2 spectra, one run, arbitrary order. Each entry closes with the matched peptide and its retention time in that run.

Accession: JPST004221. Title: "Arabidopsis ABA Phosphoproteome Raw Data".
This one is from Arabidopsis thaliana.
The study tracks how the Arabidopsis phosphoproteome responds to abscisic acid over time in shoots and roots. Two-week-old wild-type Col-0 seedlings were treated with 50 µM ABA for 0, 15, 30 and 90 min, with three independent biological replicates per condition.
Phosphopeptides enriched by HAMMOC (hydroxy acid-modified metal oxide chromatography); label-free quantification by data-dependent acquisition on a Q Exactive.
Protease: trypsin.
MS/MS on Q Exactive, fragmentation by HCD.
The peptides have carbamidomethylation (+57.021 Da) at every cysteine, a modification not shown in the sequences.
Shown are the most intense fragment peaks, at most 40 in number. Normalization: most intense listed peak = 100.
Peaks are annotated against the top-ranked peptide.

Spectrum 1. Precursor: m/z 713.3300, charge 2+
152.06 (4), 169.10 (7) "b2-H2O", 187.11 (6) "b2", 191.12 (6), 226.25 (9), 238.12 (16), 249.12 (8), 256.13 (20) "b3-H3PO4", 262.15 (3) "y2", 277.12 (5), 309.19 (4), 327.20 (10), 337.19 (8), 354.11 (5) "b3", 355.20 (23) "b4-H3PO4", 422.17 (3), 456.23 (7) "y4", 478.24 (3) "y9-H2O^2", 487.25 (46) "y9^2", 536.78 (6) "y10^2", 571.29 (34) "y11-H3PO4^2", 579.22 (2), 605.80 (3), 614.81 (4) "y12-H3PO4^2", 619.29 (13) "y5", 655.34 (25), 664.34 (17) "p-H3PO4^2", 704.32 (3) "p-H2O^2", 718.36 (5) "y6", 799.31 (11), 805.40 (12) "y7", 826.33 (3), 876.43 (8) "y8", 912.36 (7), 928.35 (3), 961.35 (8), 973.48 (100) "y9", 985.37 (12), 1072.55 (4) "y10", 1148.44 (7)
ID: VSS[Phospho]VPASVYGHSR
Chance of being right: 99%
Next best: none close
Eluted at 38.5 min

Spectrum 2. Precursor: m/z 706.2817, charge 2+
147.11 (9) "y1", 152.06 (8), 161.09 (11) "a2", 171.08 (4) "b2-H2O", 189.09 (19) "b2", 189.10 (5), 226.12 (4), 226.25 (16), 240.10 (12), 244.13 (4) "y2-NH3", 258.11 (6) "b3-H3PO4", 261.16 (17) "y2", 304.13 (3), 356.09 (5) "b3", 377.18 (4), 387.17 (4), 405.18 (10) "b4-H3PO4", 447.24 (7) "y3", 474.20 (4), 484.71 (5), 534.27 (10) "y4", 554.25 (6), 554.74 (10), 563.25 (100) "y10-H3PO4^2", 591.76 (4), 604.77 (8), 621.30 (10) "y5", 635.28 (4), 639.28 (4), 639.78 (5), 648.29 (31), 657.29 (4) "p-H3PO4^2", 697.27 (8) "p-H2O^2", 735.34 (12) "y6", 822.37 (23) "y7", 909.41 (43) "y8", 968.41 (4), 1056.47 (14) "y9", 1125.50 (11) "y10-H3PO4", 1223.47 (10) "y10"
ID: STS[Phospho]FSSNSSWNK
Chance of being right: 99%
Next best: none close
Eluted at 40.1 min